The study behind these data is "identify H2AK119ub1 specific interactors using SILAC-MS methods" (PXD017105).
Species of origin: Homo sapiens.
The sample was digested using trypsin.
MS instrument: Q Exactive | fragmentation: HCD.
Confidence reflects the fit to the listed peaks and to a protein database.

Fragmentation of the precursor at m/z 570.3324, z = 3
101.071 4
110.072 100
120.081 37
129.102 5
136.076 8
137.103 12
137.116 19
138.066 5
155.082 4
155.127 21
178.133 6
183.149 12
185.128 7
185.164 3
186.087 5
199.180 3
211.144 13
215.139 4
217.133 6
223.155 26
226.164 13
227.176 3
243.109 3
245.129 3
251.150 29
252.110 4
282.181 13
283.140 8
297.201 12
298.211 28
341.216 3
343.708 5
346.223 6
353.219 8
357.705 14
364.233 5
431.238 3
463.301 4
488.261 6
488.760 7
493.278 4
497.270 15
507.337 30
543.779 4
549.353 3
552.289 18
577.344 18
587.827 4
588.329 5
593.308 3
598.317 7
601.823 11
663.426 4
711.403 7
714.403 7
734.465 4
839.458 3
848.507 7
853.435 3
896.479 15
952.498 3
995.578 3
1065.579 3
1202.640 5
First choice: HLLVNHFNAGVPLAAK[Label:13C(6)15N(2)]
Conf.: fairly high, 90%
Other contenders: -
Formula: C73[13C]6H125N21[15N]2O19; Calculated monoisotopic mass: 1707.9664 Da; Error: +5.2 ppm; Intensity explained: 74%; Bond coverage: 13 of 15; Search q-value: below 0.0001; Species: Homo sapiens; Residues the ladder does not order: H1-L2, P12-L13
Peak labels:
101.071 4 ?
110.072 100 Imm-H
120.081 37 Imm-F
129.102 5 ?
136.076 8 ?
137.103 12 ?
137.116 19 y1-H2O
138.066 5 ?
155.082 4 ?
155.127 21 y1
178.133 6 ?
183.149 12 int. PL-CO
185.128 7 int. LA
185.164 3 ?
186.087 5 int. NA
199.180 3 int. LL-CO
211.144 13 int. PL
215.139 4 ?
217.133 6 ?
223.155 26 a2
226.164 13 y2
227.176 3 int. LL
243.109 3 int. NAG
245.129 3 ?
251.150 29 b2
252.110 4 int. NH
282.181 13 int. PLA
283.140 8 ?
297.201 12 y3
298.211 28 ?
341.216 3 ?
343.708 5 ?
346.223 6 b3-H2O
353.219 8 int. PLAA
357.705 14 b6^2
364.233 5 b3
431.238 3 b7^2
463.301 4 b4
488.261 6 b8^2
488.760 7 b8^2 isotope
493.278 4 ?
497.270 15 ?
507.337 30 y5
543.779 4 b10-NH3^2
549.353 3 a5
552.289 18 b10^2
577.344 18 b5
587.827 4 ?
588.329 5 ?
593.308 3 b11-NH3^2
598.317 7 ?
601.823 11 b11^2
663.426 4 y7
711.403 7 ?
714.403 7 b6
734.465 4 y8
839.458 3 ?
848.507 7 y9
853.435 3 ?
896.479 15 ?
952.498 3 ?
995.578 3 y10
1065.579 3 ?
1202.640 5 b11